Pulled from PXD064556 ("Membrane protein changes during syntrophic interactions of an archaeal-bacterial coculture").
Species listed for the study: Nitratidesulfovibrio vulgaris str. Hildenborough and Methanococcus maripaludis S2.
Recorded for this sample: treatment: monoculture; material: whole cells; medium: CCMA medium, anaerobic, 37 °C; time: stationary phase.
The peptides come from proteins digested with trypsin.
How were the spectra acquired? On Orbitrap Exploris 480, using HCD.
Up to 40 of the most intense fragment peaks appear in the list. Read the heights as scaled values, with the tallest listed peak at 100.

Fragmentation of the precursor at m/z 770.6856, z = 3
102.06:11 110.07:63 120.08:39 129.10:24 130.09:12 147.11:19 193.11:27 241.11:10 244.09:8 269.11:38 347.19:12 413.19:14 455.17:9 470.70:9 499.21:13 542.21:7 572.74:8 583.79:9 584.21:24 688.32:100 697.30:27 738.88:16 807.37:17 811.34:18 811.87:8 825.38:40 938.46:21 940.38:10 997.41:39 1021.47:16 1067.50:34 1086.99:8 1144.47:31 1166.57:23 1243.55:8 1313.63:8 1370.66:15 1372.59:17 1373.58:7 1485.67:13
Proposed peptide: HMADEINEGFVEIHPEDAEK
Reliability: very strong
Elemental formula: C99H148N26O36S; Precursor error: +3.4 ppm; Matched intensity: 94%; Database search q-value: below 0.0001; From protein: F420-dependent formate dehydrogenase 1 subunit alpha (fdhA1, Q6LXQ1); Observed mass: 2309.035 Da; Order not fixed by the main ion series: A3-D4, P15-D17, A18-E19
Fragment assignments: 102.06 is E immonium | 110.07 is H immonium | 120.08 is F immonium | 129.10 is y1-H2O | 130.09 is y1-NH3 | 147.11 is y1 | 241.11 is a2 | 244.09 is internal NE | 269.11 is b2 | 347.19 is y3 | 413.19 is y7^2 | 455.17 is b4 | 470.70 is b8^2 | 499.21 is b9^2 | 542.21 is internal PEDAE | 572.74 is b10^2 | 583.79 is y10^2 | 584.21 is b5 | 688.32 is y6 | 697.30 is b6 | 807.37 is y14^2 | 811.34 is b7 | 811.87 is b14^2 | 825.38 is y7 | 938.46 is y8 | 940.38 is b8 | 997.41 is b9 | 1021.47 is y18^2 | 1067.50 is y9 | 1086.99 is y19^2 | 1144.47 is b10 | 1166.57 is y10 | 1243.55 is b11 | 1313.63 is y11 | 1370.66 is y12 | 1372.59 is b12 | 1485.67 is b13